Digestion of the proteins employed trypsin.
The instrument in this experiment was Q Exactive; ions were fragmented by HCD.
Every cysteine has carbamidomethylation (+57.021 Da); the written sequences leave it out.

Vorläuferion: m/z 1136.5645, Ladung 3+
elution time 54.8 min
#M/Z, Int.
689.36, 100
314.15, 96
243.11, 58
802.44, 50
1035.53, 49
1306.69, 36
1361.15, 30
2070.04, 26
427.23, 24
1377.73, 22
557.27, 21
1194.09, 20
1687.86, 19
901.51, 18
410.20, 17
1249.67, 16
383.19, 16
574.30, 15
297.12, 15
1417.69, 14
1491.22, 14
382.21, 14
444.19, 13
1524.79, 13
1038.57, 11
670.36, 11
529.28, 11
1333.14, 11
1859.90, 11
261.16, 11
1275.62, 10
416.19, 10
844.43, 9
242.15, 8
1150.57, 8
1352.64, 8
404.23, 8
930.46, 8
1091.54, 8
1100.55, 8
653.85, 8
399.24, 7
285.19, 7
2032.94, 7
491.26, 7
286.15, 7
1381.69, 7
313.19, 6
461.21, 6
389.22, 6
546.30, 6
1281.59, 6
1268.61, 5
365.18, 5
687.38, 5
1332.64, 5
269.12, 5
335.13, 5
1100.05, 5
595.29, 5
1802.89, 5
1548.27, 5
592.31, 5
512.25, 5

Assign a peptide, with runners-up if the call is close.
#1 NAGAIFLGNYSTEPLGDYFAGPNHVLPTSGTAR (0.99)

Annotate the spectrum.
404.23 = y_4 | 491.26 = y_5 | 592.31 = y_6 | 689.36 = y_7 | 802.44 = y_8 | 901.51 = y_9 | 1038.57 = y_10 | 1249.67 = y_12 | 1306.69 = y_13 | 653.85 = y_13²⁺ | 1377.73 = y_14 | 1524.79 = y_15 | 1687.86 = y_16 | 844.43 = y_16²⁺ | 1802.89 = y_17 | 1859.90 = y_18 | 930.46 = y_18²⁺ | 2070.04 = y_20 | 1035.53 = y_20²⁺ | 1100.05 = y_21²⁺ | 1150.57 = y_22²⁺ | 1194.09 = y_23²⁺ | 1275.62 = y_24²⁺ | 1332.64 = y_25²⁺ | 1361.15 = y_26²⁺ | 1417.69 = y_27²⁺ | 1491.22 = y_28²⁺ | 243.11 = b_3 | 314.15 = b_4 | 427.23 = b_5 | 574.30 = b_6 | 687.38 = b_7 | 1091.54 = y_21-NH3²⁺ | 1352.64 = y_26-NH3²⁺ | 297.12 = b_4-NH3 | 410.20 = b_5-NH3 | 557.27 = b_6-NH3 | 670.36 = b_7-NH3 | 286.15 = a_4 | 399.24 = a_5 | 546.30 = a_6 | 242.15 = int GAI | 261.16 = int IF | 269.12 = int GPN | 313.19 = int AGAI | 335.13 = int GNY | 383.19 = int PLGD | 389.22 = int GAIF | 1100.55 = y_21²⁺ M+1 | 1333.14 = y_25²⁺ M+1